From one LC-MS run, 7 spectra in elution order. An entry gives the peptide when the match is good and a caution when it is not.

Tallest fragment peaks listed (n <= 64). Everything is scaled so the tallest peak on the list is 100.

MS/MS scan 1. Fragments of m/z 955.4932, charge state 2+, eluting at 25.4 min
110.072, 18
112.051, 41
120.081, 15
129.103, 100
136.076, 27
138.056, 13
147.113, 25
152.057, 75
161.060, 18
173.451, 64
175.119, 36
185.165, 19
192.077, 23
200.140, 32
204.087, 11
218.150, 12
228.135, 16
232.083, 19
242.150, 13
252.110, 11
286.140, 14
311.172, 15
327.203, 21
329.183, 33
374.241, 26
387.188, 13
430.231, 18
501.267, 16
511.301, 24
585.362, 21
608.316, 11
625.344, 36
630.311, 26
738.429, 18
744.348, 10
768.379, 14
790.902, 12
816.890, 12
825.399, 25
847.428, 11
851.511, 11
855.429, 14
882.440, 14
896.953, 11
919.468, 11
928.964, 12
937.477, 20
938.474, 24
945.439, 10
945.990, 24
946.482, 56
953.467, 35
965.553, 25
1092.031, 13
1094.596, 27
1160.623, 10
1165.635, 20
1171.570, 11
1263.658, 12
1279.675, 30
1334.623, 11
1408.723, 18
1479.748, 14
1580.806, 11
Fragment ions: y1 (147.113); y3 (374.241); y4 (511.301); y5 (625.344); y6 (738.429); y7 (851.511); y8 (965.553); y9 (1094.596); y10 (1165.635); y11 (1279.675); y12 (1408.723); y13 (1479.748); y14 (1580.806); y14 2+ (790.902); y15 2+ (855.429); y16 2+ (919.468); b2 (200.140); b3 (329.183); b4 (430.231); b5 (501.267); b6 (630.311); b7 (744.348); b11 (1171.570); b14 2+ (768.379); b15 2+ (825.399); y1-H2O (129.103); y5-NH3 (608.316); b3-H2O (311.172); b15-NH3 2+ (816.890); parent-H2O 2+ (945.990); parent-NH3 2+ (946.482); internal-NL (228.135); internal-NH (252.110); immonium H (110.072)
Assignment: AKETAENAENLLNHNLK as its M+1 isotope [99%]
Theoretical neutral mass: 1907.9701 Da
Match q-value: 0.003
Measured neutral mass: 1908.972 Da (M+1 peak)

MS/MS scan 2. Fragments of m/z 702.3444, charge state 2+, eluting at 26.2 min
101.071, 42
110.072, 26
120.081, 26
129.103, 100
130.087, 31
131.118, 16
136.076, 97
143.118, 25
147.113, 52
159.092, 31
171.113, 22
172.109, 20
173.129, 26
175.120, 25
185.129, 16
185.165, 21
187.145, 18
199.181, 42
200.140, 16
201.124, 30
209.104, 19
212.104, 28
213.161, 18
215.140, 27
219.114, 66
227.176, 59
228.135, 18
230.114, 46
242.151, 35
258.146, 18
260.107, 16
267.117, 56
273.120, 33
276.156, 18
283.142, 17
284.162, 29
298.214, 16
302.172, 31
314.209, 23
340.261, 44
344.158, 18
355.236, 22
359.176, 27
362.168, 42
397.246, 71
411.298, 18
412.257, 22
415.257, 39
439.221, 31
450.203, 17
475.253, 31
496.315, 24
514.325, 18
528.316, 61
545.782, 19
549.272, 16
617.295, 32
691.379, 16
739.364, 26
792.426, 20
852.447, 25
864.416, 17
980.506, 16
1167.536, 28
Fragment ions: y1 (147.113); y2 (276.156); y3 (439.221); y6 (739.364); y7 (852.447); y8 (980.506); y1-H2O (129.103); y1-NH3 (130.087); y2-H2O (258.146); y9-H2O 2+ (545.782); a2 (267.117); immonium Q (101.071); immonium Y (136.076)
Assignment: YMQQINSVYEK as its M+1 isotope [90%]
Theoretical neutral mass: 1401.6599 Da
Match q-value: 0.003
Measured neutral mass: 1402.674 Da (M+1 peak)

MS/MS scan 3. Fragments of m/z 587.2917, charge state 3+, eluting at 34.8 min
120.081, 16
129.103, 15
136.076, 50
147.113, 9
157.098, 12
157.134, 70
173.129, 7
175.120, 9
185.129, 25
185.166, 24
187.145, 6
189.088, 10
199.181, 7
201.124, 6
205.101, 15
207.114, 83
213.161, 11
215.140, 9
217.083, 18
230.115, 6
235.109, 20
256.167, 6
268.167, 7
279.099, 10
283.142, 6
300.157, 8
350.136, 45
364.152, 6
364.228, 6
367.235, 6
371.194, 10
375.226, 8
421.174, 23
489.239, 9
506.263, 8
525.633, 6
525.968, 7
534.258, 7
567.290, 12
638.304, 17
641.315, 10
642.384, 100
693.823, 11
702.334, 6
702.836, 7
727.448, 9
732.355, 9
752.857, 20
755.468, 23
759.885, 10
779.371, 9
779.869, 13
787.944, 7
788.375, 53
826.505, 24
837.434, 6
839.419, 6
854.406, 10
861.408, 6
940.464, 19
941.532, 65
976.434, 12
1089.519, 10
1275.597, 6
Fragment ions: y1 (175.120); y8 (837.434); y12 2+ (641.315); b2 (217.083); b3 (364.152); a2 (189.088); immonium F (120.081)
Assignment: SEFLTDEVNGGVHTPR as its M+2 isotope [30%]
Measured neutral mass: 1758.853 Da (M+2 peak)

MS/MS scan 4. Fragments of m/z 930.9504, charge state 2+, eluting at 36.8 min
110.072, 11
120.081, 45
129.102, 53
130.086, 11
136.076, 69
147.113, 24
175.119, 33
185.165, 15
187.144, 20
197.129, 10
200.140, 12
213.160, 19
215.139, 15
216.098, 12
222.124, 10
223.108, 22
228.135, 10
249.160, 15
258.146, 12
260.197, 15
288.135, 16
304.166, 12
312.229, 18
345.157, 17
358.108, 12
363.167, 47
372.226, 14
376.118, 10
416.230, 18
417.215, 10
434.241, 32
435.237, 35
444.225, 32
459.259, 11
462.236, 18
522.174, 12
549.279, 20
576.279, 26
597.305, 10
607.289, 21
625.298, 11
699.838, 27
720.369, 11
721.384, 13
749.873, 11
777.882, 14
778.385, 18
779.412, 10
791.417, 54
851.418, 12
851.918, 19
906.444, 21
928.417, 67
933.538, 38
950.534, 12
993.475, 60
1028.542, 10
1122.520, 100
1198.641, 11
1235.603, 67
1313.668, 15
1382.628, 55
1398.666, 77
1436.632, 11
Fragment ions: y1 (175.119); y3 (435.237); y4 (549.279); y7 (791.417); y8 (906.444); y9 (993.475); y10 (1122.520); y11 (1235.603); y12 (1398.666); y12 2+ (699.838); y14 2+ (777.882); y15 2+ (851.418); b4 (363.167); b5 (462.236); b6 (625.298); b3-H2O (288.135); b4-H2O (345.157); b5-H2O (444.225); b6-H2O (607.289); b7-H2O (720.369); a5 (434.241); a6 (597.305); internal-FGV (304.166); immonium F (120.081); immonium Y (136.076); y14 2+ 13C (778.385); y15 2+ 13C (851.918)
Assignment: GTFGVYIESDGGKNPYR as its M+1 isotope [99%]
Theoretical neutral mass: 1858.8850 Da
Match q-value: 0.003
Measured neutral mass: 1859.886 Da (M+1 peak)

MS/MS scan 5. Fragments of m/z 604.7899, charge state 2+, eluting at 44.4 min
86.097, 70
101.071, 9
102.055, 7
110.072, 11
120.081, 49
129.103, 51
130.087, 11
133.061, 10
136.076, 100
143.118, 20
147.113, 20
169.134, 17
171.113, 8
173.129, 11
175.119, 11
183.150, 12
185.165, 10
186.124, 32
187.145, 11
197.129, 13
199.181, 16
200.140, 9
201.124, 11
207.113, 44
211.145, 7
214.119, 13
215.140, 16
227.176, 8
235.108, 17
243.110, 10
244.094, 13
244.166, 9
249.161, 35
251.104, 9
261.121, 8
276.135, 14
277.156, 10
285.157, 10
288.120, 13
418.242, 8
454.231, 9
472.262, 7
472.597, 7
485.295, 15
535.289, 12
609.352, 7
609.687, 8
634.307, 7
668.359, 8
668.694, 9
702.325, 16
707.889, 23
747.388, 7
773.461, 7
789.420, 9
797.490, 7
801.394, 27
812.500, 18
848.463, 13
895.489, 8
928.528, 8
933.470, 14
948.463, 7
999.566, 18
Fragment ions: y1 (133.061); y2 (261.121); b6 (702.325); b7 (801.394); b8 (948.463); y2-H2O (243.110); y2-NH3 (244.094); immonium L/I (86.097); immonium Q (101.071); immonium F (120.081)
Assignment: DRDIAMVFQN [65%]
Measured neutral mass: 1207.565 Da

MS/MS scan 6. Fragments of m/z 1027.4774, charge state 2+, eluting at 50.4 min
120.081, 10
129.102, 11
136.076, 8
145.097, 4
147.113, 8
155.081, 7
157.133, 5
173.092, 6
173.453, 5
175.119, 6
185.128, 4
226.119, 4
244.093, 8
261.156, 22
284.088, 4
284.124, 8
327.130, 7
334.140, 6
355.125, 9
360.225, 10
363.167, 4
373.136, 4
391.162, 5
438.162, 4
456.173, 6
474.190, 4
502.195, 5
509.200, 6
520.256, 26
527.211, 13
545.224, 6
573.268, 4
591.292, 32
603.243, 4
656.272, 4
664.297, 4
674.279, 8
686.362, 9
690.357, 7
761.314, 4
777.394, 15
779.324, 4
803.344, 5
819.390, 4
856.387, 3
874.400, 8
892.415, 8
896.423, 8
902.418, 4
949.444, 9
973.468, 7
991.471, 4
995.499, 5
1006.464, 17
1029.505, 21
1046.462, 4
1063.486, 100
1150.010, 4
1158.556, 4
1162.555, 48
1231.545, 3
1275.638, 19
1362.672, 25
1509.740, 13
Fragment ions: y1 (147.113); y2 (261.156); y3 (360.225); y4 (520.256); y5 (591.292); y6 (690.357); y7 (777.394); y9 (949.444); y10 (1006.464); y11 (1063.486); y13 (1275.638); y14 (1362.672); y15 (1509.740); b2 (173.092); b5 (474.190); b6 (545.224); b8 (779.324); b9 (892.415); b10 (991.471); y1-H2O (129.102); y11-NH3 (1046.462); y12-NH3 2+ (573.268); b2-H2O (155.081); b3-H2O (284.124); b5-H2O (456.173); b6-H2O (527.211); b7-H2O (674.279); b8-H2O (761.314); b9-H2O (874.400); b10-H2O (973.468); a2 (145.097); internal-N[Deamidated]GA (244.093); internal-GAFS (363.167); internal-EN[Deamidated]GA (373.136); internal-N[Deamidated]GAF (391.162); immonium F (120.081)
Assignment: ATEN[Deamidated]GAFSLVGGGDSVAC[Carbamidomethyl]VNK [98%]
Theoretical neutral mass: 2052.9422 Da
Error: -1.0 ppm
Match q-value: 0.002
Measured neutral mass: 2052.940 Da

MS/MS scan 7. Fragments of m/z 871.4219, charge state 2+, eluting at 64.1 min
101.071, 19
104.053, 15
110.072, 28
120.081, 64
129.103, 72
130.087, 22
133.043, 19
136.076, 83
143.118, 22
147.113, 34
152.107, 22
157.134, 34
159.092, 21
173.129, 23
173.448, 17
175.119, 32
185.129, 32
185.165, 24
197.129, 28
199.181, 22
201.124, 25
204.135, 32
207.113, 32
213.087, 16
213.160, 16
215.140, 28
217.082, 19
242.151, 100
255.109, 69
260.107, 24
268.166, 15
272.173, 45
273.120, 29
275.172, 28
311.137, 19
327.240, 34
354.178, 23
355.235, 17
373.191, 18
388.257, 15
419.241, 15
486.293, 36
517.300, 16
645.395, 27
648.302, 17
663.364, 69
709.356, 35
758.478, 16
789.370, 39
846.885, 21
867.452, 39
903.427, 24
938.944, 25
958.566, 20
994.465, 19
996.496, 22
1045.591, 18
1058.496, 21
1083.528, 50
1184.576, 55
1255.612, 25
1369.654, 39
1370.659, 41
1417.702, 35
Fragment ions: y1 (175.119); y2 (272.173); y3 (419.241); y5 (663.364); y7 (867.452); y8 (996.496); y9 (1083.528); y10 (1184.576); y11 (1255.612); y12 (1369.654); b3 (273.120); b3-H2O (255.109); b4-H2O (354.178); immonium F (120.081); y12 13C (1370.659)
Assignment: NGTVNATSEGFPFFPR as its M+1 isotope [99%]
Theoretical neutral mass: 1739.8267 Da
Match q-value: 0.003
Measured neutral mass: 1740.829 Da (M+1 peak)

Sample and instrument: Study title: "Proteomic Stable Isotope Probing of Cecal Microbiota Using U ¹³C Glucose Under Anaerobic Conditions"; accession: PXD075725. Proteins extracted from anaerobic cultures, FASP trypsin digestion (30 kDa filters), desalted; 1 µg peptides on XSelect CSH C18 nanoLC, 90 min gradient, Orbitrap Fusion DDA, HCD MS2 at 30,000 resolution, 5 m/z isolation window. Conditions of this sample: organism: mouse cecal microbiota; treatment: 100% U-13C glucose labelling; medium: deoxygenated M9 medium with 0.3 g/L sodium thioglycolate; setting: anaerobic incubation. Proteins were cut into peptides with trypsin. How were the spectra acquired? On Orbitrap Fusion Lumos, using HCD.